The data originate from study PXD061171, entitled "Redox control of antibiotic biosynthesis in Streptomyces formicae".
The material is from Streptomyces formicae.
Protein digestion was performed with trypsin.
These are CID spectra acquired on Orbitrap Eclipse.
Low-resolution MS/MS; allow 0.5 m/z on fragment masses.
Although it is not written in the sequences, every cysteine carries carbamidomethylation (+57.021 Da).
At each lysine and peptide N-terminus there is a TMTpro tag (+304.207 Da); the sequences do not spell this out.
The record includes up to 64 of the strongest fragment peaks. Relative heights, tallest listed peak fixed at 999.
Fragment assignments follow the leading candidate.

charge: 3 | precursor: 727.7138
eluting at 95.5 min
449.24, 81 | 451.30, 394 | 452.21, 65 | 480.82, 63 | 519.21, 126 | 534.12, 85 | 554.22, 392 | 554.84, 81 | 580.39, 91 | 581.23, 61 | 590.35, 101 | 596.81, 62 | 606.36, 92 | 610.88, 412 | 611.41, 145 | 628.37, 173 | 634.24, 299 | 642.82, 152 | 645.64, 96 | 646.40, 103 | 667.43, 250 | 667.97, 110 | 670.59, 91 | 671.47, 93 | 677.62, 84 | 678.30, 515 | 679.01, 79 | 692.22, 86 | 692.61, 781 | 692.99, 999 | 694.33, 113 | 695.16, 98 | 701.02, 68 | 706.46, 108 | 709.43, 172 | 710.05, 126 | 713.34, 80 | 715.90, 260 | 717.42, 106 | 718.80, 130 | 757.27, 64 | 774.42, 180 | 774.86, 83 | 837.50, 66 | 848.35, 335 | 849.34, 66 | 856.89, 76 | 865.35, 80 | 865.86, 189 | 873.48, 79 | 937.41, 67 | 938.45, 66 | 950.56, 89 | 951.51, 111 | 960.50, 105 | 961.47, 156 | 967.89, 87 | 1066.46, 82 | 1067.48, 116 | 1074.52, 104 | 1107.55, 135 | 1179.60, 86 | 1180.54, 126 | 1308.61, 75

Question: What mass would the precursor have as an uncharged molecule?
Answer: 2180.120 Da, calculated as (m/z − 1.00728) × 3.

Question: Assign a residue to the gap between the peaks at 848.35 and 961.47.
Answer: A residue mass of 113.08, that of leucine or isoleucine (L/I), matches the observed gap of 113.12.

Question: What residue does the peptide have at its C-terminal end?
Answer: R = arginine.

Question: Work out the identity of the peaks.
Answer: 519.21 (y4); 634.24 (y5); 848.35 (y7); 961.47 (y8); 1074.52 (y9); 611.41 (y10++); 646.40 (b3); 717.42 (b4); 960.50 (b6); 480.82 (b6++); 1107.55 (b7); 554.22 (b7++); 610.88 (b8++); 667.43 (b9++); 774.86 (b11++); 628.37 (b3-H2O); 715.90 (b10-H2O++); 849.34 (y7 isotope)

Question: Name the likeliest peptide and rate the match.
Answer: DLIAGWM(ox)IIDVDSQER
P(correct): 0.99
Lower-ranked matches: none in contention

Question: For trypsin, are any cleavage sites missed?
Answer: Missed cleavages: none.

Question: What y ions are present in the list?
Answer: y4, y5, y7, y8, y9 and y10.

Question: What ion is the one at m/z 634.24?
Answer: The ion at m/z 634.24 is y5, corresponding to the last 5 residues (DSQER), charge 1+.

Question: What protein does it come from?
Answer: YCII-related domain-containing protein (KY5_0117c, A0A291Q0W1), residues 83 to 98.